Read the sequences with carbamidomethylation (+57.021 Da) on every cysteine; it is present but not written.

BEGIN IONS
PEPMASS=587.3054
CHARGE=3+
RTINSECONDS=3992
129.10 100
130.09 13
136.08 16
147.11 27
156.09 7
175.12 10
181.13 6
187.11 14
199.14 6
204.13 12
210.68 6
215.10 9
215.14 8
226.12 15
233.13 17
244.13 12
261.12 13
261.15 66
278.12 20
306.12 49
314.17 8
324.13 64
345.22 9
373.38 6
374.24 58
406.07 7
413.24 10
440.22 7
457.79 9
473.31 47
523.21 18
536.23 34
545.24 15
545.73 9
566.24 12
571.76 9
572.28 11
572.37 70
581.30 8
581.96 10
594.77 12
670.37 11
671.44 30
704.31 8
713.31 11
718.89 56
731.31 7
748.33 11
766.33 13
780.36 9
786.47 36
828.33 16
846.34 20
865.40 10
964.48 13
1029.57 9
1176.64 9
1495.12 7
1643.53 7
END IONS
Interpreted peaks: 129.10 is y(1)-H2O, 130.09 is y(1)-NH3, 136.08 is immonium Y, 147.11 is y(1), 187.11 is y(2)-NH3, 199.14 is int(VV), 204.13 is y(2), 215.10 is int(DV), 233.13 is int(PY-CO), 244.13 is y(3)-NH3, 261.12 is int(PY), 261.15 is y(3), 306.12 is b(3)-H2O, 314.17 is int(DVV), 324.13 is b(3), 374.24 is y(4), 413.24 is int(DVVV), 457.79 is y(9)^2+, 473.31 is y(5), 523.21 is int(PYFD), 536.23 is b(9)-H2O^2+, 545.24 is b(9)^2+, 566.24 is b(5)-H2O, 572.37 is y(6), 581.30 is p-H2O^3+, 594.77 is b(10)^2+, 670.37 is y(12)^2+, 671.44 is y(7), 713.31 is b(6)-H2O, 718.89 is y(13)^2+, 731.31 is b(6), 766.33 is int(PYFDKD), 786.47 is y(8), 828.33 is b(7)-H2O, 846.34 is b(7), 1029.57 is y(10), 1176.64 is y(11)
Rank 1: EGHPYFDKDVVVIGGK
ID confidence: 99%
Modifications: none | Elemental formula: C81H122N20O24 | Matched intensity: 82% | Cleavages seen: 13 of 15 | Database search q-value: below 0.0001 | Species: Bacillus atrophaeus | Measured neutral mass: 1758.894 Da | Residues the ladder does not order: E1-H3

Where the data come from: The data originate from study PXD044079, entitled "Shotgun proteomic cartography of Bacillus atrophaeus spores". The material is from Bacillus atrophaeus ATCC 9372. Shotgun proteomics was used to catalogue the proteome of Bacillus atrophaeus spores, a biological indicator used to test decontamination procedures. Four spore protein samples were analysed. Experimental condition: strain: ATCC 9372; material: spores; extract: SDS-PAGE single band, trypsin digest. The proteins were cleaved with trypsin. Source instrument: Q Exactive HF.